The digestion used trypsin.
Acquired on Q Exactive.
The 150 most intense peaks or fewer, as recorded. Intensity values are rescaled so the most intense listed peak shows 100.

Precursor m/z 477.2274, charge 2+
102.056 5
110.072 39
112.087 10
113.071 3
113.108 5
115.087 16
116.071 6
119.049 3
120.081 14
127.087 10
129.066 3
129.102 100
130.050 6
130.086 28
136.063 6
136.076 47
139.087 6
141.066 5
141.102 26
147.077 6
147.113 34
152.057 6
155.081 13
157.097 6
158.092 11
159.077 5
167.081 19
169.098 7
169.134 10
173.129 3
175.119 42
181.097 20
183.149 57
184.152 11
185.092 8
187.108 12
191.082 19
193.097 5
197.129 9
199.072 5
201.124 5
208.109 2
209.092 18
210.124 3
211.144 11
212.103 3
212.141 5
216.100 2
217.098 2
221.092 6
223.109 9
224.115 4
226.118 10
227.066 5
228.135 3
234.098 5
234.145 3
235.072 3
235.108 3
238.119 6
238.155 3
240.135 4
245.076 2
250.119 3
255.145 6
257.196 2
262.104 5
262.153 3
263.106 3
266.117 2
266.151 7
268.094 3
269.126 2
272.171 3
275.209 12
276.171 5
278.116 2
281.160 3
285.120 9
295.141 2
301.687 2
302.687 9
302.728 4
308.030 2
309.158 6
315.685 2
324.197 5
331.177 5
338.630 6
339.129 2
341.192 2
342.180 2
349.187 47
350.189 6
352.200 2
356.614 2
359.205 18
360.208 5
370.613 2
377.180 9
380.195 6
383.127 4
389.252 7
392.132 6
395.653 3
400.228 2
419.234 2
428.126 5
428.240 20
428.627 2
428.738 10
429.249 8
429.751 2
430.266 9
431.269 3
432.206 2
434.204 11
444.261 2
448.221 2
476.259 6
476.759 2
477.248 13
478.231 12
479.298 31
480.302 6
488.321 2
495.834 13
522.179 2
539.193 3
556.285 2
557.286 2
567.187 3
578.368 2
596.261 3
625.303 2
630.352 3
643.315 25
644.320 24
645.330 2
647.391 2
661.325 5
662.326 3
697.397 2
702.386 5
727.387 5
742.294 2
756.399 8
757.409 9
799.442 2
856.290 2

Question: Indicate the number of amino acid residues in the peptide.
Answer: The peptide is 8 residues long.

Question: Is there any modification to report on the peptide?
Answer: Yes, it bears cyclisation to pyroglutamate on the N-terminus and phosphorylation on S3.

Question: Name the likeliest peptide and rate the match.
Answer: (-17.03)-QPS(+79.97)VGFKK (confident)

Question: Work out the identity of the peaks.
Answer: 147.113 = y1 | 275.209 = y2 | 479.298 = y4 | 578.368 = y5 | 209.092 = b2 | 129.102 = y1-H2O | 130.086 = y1-NH3 | 257.196 = y2-H2O | 647.391 = y6-H3PO4 | 324.197 = y6-H3PO4^2 | 191.082 = b2-H2O | 278.116 = b3-H3PO4 | 377.180 = b4-H3PO4 | 434.204 = b5-H3PO4 | 181.097 = a2 | 428.240 = p-H3PO4^2 | 120.081 = immonium F | 428.738 = p-H3PO4^2 M+1 | 480.302 = y4 M+1

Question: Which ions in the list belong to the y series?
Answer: y1, y2, y4 and y5.

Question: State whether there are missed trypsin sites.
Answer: The peptide has 1, after K7.

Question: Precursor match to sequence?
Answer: The m/z should be 477.2282 in theory, so the error is -1.8 ppm.

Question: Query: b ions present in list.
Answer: b2.